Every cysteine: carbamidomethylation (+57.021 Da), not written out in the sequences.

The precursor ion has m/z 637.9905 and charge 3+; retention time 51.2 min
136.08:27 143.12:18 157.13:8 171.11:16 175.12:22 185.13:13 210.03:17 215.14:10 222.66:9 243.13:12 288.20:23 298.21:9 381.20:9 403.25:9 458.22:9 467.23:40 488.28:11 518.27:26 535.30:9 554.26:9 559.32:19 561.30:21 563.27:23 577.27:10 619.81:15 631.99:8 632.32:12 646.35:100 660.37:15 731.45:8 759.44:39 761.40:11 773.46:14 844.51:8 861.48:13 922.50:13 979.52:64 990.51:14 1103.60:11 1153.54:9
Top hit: RVFDKDGN(deam)GYISAAELR (prob. 0.99)
Modified residues: deamidation on N8
Formula: C83H130N24O28
Calculated mass: 1910.9486 Da
Explained intensity: 66%
Backbone bonds with an ion: 11 of 16
Residues whose order the peaks leave open: R1-F3, K5-D6, G7-N8, A14-E15
Annotated peaks:
136.08 27 imm. Y
143.12 18 ?
157.13 8 ?
171.11 16 ?
175.12 22 y1
185.13 13 ?
210.03 17 ?
215.14 10 int EL-28
222.66 9 ?
243.13 12 int EL
288.20 23 y2
298.21 9 ?
381.20 9 b6^2+
403.25 9 b3
458.22 9 b8-18^2+
467.23 40 b8^2+
488.28 11 y4
518.27 26 b4
535.30 9 ?
554.26 9 ?
559.32 19 y5
561.30 21 ?
563.27 23 ?
577.27 10 b10^2+
619.81 15 ?
631.99 8 precursor-18^3+
632.32 12 precursor-17^3+
646.35 100 y6
660.37 15 ?
731.45 8 ?
759.44 39 y7
761.40 11 b6
773.46 14 ?
844.51 8 ?
861.48 13 ?
922.50 13 y8
979.52 64 y9
990.51 14 ?
1103.60 11 ?
1153.54 9 b10

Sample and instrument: The sample was taken from Homo sapiens. Experimental condition: material: lung tissue; clinical group: lung adenocarcinoma tumor; method: nanoLC-MS/MS, Q Exactive Plus, data-dependent, label-free. Fragmentation mode: HCD.